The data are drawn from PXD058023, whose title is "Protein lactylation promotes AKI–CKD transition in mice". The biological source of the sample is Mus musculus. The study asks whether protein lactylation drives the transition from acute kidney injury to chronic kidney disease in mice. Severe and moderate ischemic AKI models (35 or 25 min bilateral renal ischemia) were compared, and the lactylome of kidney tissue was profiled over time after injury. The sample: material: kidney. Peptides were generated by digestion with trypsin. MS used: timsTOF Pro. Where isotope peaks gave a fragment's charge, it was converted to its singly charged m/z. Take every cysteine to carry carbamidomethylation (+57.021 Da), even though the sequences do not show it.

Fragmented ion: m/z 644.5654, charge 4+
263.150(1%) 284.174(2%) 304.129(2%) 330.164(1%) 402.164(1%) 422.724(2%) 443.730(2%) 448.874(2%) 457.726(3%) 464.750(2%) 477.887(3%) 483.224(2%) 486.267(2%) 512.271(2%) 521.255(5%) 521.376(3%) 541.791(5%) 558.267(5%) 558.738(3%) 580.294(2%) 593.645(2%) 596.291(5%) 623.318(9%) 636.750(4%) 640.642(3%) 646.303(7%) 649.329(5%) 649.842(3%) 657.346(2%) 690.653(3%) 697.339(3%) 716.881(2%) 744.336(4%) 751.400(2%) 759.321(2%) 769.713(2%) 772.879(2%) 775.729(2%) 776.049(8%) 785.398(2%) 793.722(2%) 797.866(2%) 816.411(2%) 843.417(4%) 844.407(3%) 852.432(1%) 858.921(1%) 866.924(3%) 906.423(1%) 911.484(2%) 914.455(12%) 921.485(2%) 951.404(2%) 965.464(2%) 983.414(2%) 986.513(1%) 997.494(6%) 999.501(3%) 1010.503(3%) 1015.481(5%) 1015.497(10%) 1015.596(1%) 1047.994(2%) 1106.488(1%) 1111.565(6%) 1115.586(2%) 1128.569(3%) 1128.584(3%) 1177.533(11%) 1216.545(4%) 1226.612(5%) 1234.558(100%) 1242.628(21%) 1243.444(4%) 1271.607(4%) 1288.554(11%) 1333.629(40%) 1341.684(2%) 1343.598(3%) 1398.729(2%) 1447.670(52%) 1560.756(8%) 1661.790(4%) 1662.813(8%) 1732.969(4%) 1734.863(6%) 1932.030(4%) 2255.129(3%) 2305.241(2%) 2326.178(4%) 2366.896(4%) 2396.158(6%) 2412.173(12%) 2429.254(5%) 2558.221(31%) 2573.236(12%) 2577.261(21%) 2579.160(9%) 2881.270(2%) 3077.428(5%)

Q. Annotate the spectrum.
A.
284.174  y2
697.339  y5
1177.533  y11
1234.558  y12
1333.629  y13
1447.670  y14
483.224  y14^3+
1560.756  y15
1661.790  y16
866.924  y17^2+
775.729  y22^3+
2412.173  y23
558.267  b5
744.336  b6
843.417  b7
914.455  b8
457.726  b8^2+
1015.497  b9
1128.584  b10
1242.628  b11
1341.684  b12
1398.729  b13
1015.481  y9-H2O
1216.545  y12-H2O
304.129  b3-H2O
997.494  b9-H2O

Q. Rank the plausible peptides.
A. YSAVHWVATLNVGSGGAHASYYHK (0.99)

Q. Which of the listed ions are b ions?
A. b5, b6, b7, b8, b9, b10, b11, b12 and b13.